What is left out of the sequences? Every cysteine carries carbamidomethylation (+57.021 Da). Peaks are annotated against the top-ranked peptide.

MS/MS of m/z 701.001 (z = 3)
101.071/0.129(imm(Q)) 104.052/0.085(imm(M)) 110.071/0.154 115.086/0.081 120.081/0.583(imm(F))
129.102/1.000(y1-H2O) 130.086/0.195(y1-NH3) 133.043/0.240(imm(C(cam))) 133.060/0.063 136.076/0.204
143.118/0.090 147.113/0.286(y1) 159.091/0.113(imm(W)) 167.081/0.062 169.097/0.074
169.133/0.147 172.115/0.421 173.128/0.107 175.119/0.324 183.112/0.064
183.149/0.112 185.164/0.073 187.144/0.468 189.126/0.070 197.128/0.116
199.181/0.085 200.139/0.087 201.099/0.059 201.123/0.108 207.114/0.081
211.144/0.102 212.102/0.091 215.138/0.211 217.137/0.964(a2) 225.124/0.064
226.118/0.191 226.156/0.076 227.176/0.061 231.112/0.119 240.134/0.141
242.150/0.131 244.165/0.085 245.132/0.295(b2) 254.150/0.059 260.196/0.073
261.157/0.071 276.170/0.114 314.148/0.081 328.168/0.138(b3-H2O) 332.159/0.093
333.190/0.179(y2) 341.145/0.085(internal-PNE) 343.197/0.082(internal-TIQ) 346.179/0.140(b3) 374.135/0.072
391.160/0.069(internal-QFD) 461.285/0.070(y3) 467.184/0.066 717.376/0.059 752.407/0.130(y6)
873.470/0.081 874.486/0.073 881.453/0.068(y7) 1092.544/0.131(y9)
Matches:
1) MITIQFDCPNEGSFKWK | 99%
Modifications: only the fixed ones | Elemental formula: C95H141N23O27S2 | Calculated mass: 2099.9809 Da | Bond coverage: 8 of 16 | Measured neutral mass: 2099.981 Da

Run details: The sample: run type: standard. Precursor fragmentation: HCD. Origin: chemical peptide synthesis.